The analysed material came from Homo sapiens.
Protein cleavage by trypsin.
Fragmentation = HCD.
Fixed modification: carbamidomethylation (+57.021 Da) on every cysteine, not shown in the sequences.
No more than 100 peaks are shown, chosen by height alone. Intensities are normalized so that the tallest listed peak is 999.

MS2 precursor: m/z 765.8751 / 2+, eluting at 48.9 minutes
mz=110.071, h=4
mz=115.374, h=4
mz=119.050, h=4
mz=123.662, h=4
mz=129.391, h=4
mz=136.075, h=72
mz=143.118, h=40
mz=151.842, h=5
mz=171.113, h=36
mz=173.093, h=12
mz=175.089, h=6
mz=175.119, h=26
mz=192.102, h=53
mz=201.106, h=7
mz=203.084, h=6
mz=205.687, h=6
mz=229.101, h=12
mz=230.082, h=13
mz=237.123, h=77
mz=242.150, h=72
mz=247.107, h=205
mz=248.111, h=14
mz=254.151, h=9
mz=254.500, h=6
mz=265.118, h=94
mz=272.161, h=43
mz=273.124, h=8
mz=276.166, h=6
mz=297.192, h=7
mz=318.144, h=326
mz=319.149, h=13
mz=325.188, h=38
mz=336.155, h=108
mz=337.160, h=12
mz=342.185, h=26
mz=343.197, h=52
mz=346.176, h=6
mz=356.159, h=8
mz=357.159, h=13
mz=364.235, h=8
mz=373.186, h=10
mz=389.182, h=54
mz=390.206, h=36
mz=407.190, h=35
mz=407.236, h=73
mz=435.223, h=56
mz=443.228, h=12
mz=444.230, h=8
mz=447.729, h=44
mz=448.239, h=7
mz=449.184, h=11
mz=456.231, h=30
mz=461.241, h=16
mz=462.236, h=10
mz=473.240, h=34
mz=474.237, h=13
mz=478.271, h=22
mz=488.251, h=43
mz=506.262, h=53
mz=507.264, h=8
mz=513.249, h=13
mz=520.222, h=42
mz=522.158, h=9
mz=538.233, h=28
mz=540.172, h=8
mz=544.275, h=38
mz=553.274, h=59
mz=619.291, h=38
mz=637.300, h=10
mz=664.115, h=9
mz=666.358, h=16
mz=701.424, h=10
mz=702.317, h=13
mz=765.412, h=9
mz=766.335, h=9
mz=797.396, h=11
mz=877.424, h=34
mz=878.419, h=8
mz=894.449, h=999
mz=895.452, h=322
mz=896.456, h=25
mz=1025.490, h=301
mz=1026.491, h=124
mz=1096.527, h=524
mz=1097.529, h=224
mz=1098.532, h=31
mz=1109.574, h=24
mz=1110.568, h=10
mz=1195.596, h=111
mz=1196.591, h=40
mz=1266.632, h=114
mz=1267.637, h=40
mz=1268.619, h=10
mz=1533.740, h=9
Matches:
- YTAVAMPMLYNTR [near certain]
Chemical formula: C68H107N17O19S2 | Error: -0.9 ppm | Backbone bonds with an ion: 11 of 12 | Protein: D(2) dopamine receptor (DRD2, P14416) | Protein positions: 133-145 | Taxon: Homo sapiens | Neutral mass: 1529.736 Da | Stretches of unproven order: Y1-T2
Assignments: 136.08 imm Y, 143.12 int(AV-CO), 171.11 int(AV), 173.09 int(TA), 175.09 int(AM-CO), 175.12 y1, 201.11 int(MP-CO), 203.08 int(AM), 229.10 int(MP), 237.12 a2, 242.15 int(AVA), 247.11 b2-H2O, 248.11 b2-H2O isotope, 254.15 int(TAV-H2O), 265.12 b2, 272.16 int(TAV), 276.17 y2, 318.14 b3-H2O, 319.15 b3-H2O isotope, 336.16 b3, 337.16 b3 isotope, 342.19 int(PML), 343.20 int(TAVA), 373.19 y3-NH3, 390.21 y3, 435.22 b4, 447.73 y7^2, 488.25 b5-H2O, 506.26 b5, 507.26 b5 isotope, 513.25 y8^2, 553.27 y4, 619.29 b6-H2O, 637.30 b6, 666.36 y5, 797.40 y6, 877.42 y7-NH3, 878.42 y7-NH3 isotope, 894.45 y7, 895.45 y7 isotope, 896.46 y7 2nd isotope, 1025.49 y8, 1026.49 y8 isotope, 1096.53 y9, 1097.53 y9 isotope, 1098.53 y9 2nd isotope, 1195.60 y10, 1196.59 y10 isotope, 1266.63 y11, 1267.64 y11 isotope